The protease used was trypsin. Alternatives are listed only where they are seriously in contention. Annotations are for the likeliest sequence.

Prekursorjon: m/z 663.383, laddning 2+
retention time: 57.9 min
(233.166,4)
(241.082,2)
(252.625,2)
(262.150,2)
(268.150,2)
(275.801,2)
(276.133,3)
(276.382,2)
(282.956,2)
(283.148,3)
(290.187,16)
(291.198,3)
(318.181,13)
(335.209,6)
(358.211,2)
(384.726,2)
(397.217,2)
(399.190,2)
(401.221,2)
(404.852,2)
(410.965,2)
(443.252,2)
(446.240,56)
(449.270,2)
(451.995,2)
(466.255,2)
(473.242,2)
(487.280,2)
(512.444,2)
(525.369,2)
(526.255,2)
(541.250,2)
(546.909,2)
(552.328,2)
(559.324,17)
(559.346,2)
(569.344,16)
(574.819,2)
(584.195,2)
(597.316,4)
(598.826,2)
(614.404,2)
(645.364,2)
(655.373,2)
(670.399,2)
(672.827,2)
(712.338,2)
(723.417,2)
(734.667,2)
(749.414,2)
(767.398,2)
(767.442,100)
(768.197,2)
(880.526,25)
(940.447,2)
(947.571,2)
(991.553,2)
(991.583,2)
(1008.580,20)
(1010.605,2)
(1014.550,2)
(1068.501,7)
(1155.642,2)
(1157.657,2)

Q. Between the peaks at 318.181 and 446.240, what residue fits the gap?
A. The two peaks differ by 128.059; this matches glutamine (Q), residue mass 128.059.

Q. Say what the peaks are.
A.
y7 767.442
b3 446.240
y8 880.526
y9 1008.580
b4 559.324
a2 290.187
y5 569.344
b2 318.181
FQ internal 276.133
y10 1155.642
y2 262.150
y9-NH3 991.553
y3-NH3 358.211

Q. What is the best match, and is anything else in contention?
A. (cam)-LFQLPTPPLSR, 85%

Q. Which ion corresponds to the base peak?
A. The peak at m/z 767.442 belongs to y7, i.e. the last 7 residues (PTPPLSR), charge 1+.

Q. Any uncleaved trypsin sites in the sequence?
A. No.

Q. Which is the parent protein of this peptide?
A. Choline/ethanolaminephosphotransferase 1 (CEPT1, Q9Y6K0), residues 35 to 45.

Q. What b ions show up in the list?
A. b2, b3 and b4.